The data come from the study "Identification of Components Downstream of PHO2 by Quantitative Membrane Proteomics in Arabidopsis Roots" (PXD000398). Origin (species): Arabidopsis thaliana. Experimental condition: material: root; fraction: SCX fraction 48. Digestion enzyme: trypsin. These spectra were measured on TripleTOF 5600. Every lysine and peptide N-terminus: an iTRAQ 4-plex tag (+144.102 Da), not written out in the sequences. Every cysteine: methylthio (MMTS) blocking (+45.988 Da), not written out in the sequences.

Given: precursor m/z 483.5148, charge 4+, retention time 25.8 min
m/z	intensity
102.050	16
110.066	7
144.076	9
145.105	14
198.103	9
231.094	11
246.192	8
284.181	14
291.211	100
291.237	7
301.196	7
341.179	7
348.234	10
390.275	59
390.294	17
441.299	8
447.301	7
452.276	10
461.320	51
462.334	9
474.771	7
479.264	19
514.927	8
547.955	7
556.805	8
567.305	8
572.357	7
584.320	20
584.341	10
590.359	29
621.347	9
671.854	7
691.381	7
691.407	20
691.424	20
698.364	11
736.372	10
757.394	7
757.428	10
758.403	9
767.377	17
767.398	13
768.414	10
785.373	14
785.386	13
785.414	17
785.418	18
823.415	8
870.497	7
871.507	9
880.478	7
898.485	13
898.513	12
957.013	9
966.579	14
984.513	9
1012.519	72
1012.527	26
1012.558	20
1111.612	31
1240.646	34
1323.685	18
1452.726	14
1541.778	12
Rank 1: RPADNSINVETEAVK (confidence 99%)
PTMs: only the fixed ones | Chemical formula: C76[13C]6H139N23[15N]2O28 | Monoisotopic mass: 1930.0363 Da | Mass error: -3.2 ppm | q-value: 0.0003
Ion assignments: 291.211: y(1) | 461.320: y(3) | 590.359: y(4) | 691.407: y(5) | 767.398: y(13)^2+ | 584.320: b(4) | 698.364: b(5) | 785.414: b(6) | 898.485: b(7) | 1012.527: b(8) | 1111.612: b(9) | 1240.646: b(10) | 1541.778: b(13) | 572.357: y(4)-H2O | 758.403: y(13)-H2O^2+ | 452.276: b(3)-NH3 | 567.305: b(4)-NH3 | 341.179: b(5)-NH3^2+ | 880.478: b(7)-H2O | 1323.685: b(11)-H2O | 1452.726: b(12)-H2O | 441.299: a(3) | 479.264: p-NH3^4+